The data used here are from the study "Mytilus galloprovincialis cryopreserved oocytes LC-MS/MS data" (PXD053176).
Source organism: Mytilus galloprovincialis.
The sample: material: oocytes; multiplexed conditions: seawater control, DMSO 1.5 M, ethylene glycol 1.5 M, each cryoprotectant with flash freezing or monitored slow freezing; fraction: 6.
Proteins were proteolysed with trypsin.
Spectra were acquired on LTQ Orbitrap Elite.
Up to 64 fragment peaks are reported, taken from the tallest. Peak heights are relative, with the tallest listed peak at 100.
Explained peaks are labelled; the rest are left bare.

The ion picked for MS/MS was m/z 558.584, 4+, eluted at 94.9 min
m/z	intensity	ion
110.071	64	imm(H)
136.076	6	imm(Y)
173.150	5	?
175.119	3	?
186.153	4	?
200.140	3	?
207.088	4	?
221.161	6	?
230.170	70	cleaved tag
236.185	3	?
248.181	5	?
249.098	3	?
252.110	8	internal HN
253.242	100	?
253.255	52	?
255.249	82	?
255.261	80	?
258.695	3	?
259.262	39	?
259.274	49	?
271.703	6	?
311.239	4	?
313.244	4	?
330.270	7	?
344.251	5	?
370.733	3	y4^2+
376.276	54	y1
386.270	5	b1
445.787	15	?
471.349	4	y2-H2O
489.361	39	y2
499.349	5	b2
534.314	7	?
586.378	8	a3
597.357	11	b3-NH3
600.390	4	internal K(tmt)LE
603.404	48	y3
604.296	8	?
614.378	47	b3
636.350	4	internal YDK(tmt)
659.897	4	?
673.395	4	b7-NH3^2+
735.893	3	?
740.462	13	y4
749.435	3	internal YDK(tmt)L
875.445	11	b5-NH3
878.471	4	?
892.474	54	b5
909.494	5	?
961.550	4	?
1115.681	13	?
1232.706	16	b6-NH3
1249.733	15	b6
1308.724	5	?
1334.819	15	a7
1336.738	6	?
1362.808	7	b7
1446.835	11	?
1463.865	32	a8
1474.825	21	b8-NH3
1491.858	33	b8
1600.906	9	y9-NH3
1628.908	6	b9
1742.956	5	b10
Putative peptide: (tmt)-RLDYDK(tmt)LEHNLK(tmt) [99%]
Formula: C92[13C]12H170N23[15N]3O27
Matched intensity: 53%
Bond coverage: 10 of 11
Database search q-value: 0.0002
From protein: Aconitate hydratase, mitochondrial (MGAL_10B008954, A0A8B6CGZ3)
Organism: Mytilus galloprovincialis
Precursor neutral mass: 2230.307 Da
Order taken from the database: Y4-D5